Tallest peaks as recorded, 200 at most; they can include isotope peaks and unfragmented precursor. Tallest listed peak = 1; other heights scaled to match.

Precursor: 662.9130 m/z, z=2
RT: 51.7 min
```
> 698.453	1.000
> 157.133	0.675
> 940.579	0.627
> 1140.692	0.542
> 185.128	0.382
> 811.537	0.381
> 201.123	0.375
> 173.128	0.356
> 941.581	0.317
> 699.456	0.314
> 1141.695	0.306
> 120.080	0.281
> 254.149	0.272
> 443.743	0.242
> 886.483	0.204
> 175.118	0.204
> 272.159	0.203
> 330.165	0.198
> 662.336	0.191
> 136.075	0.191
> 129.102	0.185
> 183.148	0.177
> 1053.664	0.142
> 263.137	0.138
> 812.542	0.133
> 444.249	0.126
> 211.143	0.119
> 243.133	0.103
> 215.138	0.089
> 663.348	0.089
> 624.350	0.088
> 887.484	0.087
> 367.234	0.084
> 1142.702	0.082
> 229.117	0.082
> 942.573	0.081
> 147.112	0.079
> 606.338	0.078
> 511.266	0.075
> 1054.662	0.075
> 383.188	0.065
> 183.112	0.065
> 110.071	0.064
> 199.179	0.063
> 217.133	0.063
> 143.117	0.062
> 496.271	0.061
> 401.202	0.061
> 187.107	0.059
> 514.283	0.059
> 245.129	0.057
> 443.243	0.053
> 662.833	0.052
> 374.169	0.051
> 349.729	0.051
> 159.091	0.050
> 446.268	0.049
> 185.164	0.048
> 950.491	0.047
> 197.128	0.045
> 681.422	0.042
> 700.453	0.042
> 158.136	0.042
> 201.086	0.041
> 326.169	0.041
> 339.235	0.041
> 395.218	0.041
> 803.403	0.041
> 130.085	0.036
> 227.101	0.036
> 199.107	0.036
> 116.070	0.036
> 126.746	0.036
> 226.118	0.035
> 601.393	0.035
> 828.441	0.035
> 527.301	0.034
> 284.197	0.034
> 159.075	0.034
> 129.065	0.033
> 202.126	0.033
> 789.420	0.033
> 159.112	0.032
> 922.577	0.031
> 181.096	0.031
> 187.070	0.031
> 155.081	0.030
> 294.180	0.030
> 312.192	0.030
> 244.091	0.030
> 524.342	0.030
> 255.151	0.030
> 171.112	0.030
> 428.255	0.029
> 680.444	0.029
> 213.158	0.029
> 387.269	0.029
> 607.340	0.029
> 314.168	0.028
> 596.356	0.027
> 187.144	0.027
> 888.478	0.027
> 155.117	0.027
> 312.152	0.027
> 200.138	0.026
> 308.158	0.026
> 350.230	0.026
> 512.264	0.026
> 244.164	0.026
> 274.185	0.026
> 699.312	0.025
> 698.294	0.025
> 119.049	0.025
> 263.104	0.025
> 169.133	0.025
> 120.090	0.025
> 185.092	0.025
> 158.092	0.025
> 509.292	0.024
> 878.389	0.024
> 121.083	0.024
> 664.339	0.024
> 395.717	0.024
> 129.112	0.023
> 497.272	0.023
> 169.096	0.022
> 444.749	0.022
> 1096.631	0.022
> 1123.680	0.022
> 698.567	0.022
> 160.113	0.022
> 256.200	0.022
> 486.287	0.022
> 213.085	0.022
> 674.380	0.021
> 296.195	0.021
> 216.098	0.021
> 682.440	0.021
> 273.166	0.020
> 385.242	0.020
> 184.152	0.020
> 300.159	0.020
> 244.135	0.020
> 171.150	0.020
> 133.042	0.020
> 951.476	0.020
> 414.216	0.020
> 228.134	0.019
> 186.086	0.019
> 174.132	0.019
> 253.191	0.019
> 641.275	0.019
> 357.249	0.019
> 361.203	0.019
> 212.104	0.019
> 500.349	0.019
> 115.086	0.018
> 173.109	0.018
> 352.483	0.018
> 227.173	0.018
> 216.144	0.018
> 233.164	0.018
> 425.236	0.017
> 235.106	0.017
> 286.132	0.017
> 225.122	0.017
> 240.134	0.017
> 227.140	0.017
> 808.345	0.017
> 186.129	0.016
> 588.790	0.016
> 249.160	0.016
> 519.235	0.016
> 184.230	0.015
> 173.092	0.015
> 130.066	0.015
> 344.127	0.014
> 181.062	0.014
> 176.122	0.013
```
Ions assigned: [(175.12, "y1 +R"), (274.19, "y2 +V"), (387.27, "y3 +L"), (500.35, "y4 +I"), (698.45, "y6 +PT"), (349.73, "y6++"), (811.54, "y7 +L"), (940.58, "y8 +E"), (1053.66, "y9 +I"), (1140.69, "y10 +S"), (185.13, "b2 +AI"), (272.16, "b3 +S"), (385.24, "b4 +I"), (514.28, "b5 +E"), (158.09, "y1-NH3"), (680.44, "y6-H2O"), (681.42, "y6-NH3"), (254.15, "b3-H2O"), (367.23, "b4-H2O"), (496.27, "b5-H2O"), (157.13, "a2"), (244.16, "a3"), (357.25, "a4"), (486.29, "a5"), (171.11, "internal PT-CO"), (173.13, "internal IS-CO"), (181.10, "internal PT-H2O"), (183.11, "internal IS-H2O"), (183.15, "internal LP-CO"), (185.16, "internal LV-CO"), (187.14, "internal TI-CO"), (197.13, "internal TI-H2O"), (199.11, "internal PT"), (199.18, "internal IL-CO"), (201.12, "internal IS"), (211.14, "internal LP"), (213.16, "internal LV"), (215.14, "internal TI"), (225.12, "internal IE-H2O"), (227.17, "internal IL"), (243.13, "internal IE"), (294.18, "internal LPT-H2O"), (312.15, "internal SIE-H2O"), (312.19, "internal LPT"), (330.17, "internal SIE"), (524.34, "internal PTILV"), (129.11, "imm. R"), (158.14, "a2 13C"), (174.13, "internal IS-CO 13C"), (176.12, "y1 13C"), (184.15, "internal LP-CO 13C"), (186.13, "b2 13C"), (202.13, "internal IS 13C"), (216.14, "internal TI 13C"), (244.14, "internal IE 13C"), (255.15, "b3-H2O 13C"), (273.17, "b3 13C"), (350.23, "y6++ 13C"), (497.27, "b5-H2O 13C"), (699.46, "y6 13C"), (700.45, "y6 13C2"), (812.54, "y7 13C"), (941.58, "y8 13C"), (1054.66, "y9 13C"), (1141.70, "y10 13C"), (1142.70, "y10 13C2")]
Suggested sequence: AISIELPTILVR
Certainty: high, 99%
Chemical formula: C61H109N15O17; Calculated monoisotopic mass: 1323.8126 Da; Precursor mass error: -0.9 ppm; Explained intensity: 63%

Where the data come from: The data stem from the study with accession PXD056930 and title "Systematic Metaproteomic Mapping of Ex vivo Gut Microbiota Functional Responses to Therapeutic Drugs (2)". Sample details: organism: human gut metagenome; material: feces (ex vivo cultured gut microbiota). Protease: trypsin. The instrument was Orbitrap Exploris 480, and the fragmentation method was HCD.